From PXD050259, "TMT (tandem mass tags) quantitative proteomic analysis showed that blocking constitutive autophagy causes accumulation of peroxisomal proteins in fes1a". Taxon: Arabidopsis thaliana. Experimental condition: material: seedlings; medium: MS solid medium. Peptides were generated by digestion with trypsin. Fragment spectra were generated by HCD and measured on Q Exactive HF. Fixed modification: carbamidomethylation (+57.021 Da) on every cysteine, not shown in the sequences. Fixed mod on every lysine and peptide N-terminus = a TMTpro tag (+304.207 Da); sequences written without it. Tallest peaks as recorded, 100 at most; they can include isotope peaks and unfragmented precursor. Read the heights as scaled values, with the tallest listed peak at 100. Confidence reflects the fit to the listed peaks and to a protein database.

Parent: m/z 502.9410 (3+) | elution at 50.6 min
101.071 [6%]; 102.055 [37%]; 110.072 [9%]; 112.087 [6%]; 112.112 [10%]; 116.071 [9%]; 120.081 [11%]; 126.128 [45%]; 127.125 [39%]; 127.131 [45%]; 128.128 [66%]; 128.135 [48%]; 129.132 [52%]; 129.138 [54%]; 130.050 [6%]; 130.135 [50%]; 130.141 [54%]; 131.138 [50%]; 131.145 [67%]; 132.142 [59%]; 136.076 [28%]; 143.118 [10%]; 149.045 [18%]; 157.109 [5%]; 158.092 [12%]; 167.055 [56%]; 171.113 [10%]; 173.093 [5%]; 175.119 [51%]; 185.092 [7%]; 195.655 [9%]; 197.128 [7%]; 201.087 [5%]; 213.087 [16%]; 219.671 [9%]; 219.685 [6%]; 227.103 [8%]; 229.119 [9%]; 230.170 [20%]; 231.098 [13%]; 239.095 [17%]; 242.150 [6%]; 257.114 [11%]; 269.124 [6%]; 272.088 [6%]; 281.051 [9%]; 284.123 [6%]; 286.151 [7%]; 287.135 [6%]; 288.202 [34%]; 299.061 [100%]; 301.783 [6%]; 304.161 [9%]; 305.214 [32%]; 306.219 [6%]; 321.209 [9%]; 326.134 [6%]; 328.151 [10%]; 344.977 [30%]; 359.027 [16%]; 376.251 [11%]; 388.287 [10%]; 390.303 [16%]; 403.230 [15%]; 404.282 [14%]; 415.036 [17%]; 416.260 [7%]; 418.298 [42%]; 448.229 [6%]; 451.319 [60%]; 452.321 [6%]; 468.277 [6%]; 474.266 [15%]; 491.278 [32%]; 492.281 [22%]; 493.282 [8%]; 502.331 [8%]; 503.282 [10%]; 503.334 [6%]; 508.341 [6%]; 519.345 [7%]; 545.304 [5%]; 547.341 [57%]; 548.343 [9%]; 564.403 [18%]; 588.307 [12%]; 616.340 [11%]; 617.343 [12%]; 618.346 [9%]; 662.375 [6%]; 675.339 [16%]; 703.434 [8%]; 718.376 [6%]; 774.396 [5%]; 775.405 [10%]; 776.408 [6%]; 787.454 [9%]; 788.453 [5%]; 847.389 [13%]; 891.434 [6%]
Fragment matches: imm. E = 102.055, imm. R-NH3 = 112.087, reporter ion = 126.128, reporter ion = 127.125, reporter ion = 127.131, reporter ion = 128.128, reporter ion = 128.135, reporter ion = 129.132, reporter ion = 129.138, reporter ion = 130.135, reporter ion = 130.141, reporter ion = 131.138, reporter ion = 131.145, reporter ion = 132.142, y1-H2O = 157.109, y1-NH3 = 158.092, y1 = 175.119, y2-H2O = 286.151, y2-NH3 = 287.135, y2 = 304.161, whole tag = 305.214, whole tag M+1 = 306.219, a1 = 390.303, y3 = 403.230, b1 = 418.298, y4 = 474.266, a2 = 519.345, b2 = 547.341, b2 M+1 = 548.343, y5 = 588.307, y6 = 675.339, y8 = 847.389
Likeliest peptide: IELGDSNAVER
Probability correct: 99%
Formula: C57[13C]7H108N16[15N]2O23; Theoretical neutral mass: 1505.8010 Da; Precursor mass error: +0.1 ppm; Bond coverage: 9 of 10; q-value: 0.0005